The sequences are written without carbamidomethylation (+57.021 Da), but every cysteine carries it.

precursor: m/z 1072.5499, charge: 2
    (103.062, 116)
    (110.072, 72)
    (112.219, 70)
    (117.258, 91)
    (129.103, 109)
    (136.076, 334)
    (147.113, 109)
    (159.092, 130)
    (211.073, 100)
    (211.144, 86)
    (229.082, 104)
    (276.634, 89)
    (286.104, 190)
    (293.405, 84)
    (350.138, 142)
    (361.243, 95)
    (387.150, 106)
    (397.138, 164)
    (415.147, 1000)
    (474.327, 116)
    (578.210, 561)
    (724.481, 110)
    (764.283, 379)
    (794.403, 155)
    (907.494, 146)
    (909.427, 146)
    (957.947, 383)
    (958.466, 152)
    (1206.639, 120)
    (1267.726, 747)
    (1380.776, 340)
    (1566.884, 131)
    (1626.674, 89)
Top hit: [+42.0106]-ADGEYWLGLQNMHLLTLK
P(correct): 0.90
Modified residues: acetylation on the N-terminus
Chemical formula: C98H150N24O28S
Calculated mass: 2143.0772 Da
From protein: Microfibril-associated glycoprotein 4 (MFAP4, P55083)
Position in protein: 106-123
Taxon: Homo sapiens
Precursor neutral mass: 2143.085 Da
Residues whose order the peaks leave open: A1-D2, G8-M12, H13-L14, T16-L17
Fragment matches:
147.113,y1
361.243,y3
474.327,y4
724.481,y6
1267.726,y11
1566.884,y13
229.082,b2
286.104,b3
415.147,b4
578.210,b5
764.283,b6
129.103,y1-H2O
211.073,b2-H2O
397.138,b4-H2O
387.150,a4
110.072,imm H
136.076,imm Y
159.092,imm W

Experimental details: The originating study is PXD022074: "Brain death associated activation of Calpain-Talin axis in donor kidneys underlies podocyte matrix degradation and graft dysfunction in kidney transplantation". Taxon: Homo sapiens. Sample details: run type: fraction series; material: kidney cortex biopsy, pooled; fraction: gel slice 17. The digest was prepared with trypsin. Data were collected on Q Exactive HF.